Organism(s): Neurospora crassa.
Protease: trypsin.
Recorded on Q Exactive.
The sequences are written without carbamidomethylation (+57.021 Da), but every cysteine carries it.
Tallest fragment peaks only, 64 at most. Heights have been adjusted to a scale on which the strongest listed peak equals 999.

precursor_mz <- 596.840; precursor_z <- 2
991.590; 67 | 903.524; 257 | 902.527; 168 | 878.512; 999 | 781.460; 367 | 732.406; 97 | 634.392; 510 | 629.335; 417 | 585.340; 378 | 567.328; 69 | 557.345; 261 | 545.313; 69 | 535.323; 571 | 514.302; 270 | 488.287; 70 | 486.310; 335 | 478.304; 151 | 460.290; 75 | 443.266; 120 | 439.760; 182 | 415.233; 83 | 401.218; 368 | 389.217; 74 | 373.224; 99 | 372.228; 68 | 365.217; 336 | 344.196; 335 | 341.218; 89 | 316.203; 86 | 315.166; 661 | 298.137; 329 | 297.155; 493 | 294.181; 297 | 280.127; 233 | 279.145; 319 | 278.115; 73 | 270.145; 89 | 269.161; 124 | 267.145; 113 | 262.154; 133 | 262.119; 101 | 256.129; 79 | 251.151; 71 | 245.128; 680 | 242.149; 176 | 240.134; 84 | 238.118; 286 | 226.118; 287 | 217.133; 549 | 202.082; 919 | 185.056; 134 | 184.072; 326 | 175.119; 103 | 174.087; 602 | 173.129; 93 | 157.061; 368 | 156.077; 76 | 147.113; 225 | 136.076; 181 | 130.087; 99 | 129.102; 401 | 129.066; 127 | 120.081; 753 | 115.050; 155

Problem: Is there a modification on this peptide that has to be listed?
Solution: No modifications to list.

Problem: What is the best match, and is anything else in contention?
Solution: NSLPFVGLAFK, probability 99%

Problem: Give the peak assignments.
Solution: Imm-F (120.081); y1-H2O (129.102); y1-NH3 (130.087); y1 (147.113); a2 (174.087); b2-H2O (184.072); b2-NH3 (185.056); b2 (202.082); int(PF-CO) (217.133); int(GLA) (242.149); int(PF) (245.128); y2 (294.181); b3-H2O (297.155); b3-NH3 (298.137); b3 (315.166); int(VGLA) (341.218); int(PFV) (344.196); y3 (365.217); int(GLAF) (389.217); int(PFVG) (401.218); y8++ (439.760); y4-H2O (460.290); y4 (478.304); int(PFVGL) (514.302); y5 (535.323); int(PFVGLA) (585.340); y6 (634.392); y7 (781.460); y8 (878.512); y9 (991.590)

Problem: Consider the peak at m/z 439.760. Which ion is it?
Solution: Peak m/z 439.760 -> y8++: the last 8 residues (PFVGLAFK), charge 2+.

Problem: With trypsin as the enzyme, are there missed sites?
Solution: Count: 0.

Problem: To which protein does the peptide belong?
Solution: Elongation factor G, mitochondrial (mef1, Q7SH14), residues 407 to 417.

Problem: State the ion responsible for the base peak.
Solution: The identity of the m/z 878.512 peak is y8: the last 8 residues (PFVGLAFK), charge 1+.